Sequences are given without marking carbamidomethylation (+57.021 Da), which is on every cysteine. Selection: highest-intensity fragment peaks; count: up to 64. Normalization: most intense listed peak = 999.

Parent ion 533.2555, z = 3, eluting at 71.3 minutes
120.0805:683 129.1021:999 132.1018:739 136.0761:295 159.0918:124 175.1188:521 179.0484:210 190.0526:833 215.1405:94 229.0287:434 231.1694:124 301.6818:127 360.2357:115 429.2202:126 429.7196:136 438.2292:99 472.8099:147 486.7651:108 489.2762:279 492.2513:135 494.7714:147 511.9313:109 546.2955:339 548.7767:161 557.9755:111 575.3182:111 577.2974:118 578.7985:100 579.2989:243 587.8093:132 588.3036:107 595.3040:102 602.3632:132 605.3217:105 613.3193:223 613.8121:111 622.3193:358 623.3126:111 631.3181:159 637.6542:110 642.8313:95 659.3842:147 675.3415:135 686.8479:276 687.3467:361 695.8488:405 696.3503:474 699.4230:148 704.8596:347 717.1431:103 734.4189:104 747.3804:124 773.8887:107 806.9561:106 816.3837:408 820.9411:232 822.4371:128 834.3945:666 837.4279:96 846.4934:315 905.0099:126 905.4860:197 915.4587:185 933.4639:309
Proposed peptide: (ac)-M(ox)FSWLGTDDRRR (firm, 99%)
Modified residues: acetylation on the N-terminus and oxidation on M1
Calculated mass: 1596.7467 Da
Explained intensity: 33%
Bond coverage: 7 of 11
Protein: EH domain-containing protein 3 (EHD3, Q9NZN3)
Position in protein: 1-12
Species: Homo sapiens
Measured neutral mass: 1596.745 Da
Residues the ladder does not order: G6-D8, D9-R11
Annotated peaks: imm F at 120.0805 | imm W at 159.0918 | y1+ at 175.1188 | b1+ at 190.0526 | y4++ at 301.6818 | y7-H2O++ at 429.2202 | y7-NH3++ at 429.7196 | y7++ at 438.2292 | y8++ at 494.7714 | y9-H2O++ at 578.7985 | y9-NH3++ at 579.2989 | y9++ at 587.8093 | y10-H2O++ at 622.3193 | y10++ at 631.3181 | y11-H2O++ at 695.8488 | y11-NH3++ at 696.3503 | y11++ at 704.8596

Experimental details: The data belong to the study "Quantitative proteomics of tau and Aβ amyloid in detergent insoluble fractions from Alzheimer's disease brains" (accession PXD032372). Source organism: Homo sapiens. Recorded for this sample: material: frontal cortex; clinical group: Alzheimer's disease. The proteins underwent Lys-N digestion. For these measurements the instrument was Orbitrap Eclipse and fragmentation was done by HCD.